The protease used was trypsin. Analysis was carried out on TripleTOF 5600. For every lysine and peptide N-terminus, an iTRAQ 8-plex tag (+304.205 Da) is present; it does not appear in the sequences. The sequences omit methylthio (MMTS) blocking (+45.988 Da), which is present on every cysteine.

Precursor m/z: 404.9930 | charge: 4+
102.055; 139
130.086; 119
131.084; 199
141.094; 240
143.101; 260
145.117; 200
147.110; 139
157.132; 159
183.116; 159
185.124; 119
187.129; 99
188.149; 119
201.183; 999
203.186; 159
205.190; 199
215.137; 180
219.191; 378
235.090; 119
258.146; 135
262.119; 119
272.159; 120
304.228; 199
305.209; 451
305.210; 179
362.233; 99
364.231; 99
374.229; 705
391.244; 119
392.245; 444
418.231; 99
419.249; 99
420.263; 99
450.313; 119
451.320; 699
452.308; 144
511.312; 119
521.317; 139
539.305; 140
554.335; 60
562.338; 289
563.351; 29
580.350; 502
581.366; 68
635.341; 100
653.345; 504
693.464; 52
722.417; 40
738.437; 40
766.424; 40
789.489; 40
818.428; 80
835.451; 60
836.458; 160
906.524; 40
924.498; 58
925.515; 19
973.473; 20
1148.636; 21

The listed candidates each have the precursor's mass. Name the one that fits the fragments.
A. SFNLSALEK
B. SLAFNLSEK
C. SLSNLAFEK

A, which is SFNLSALEK.

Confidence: very strong, 99%
Fragment assignments: 451.320 is y1, 580.350 is y2, 392.245 is b1, 539.305 is b2, 653.345 is b3, 766.424 is b4, 924.498 is b6, 562.338 is y2-H2O, 374.229 is y4-NH3++, 635.341 is b3-H2O, 835.451 is b5-H2O, 1148.636 is b8-H2O, 511.312 is a2, 738.437 is a4, 272.159 is internal-LSA, 102.055 is imm(E), 305.209 is tag ion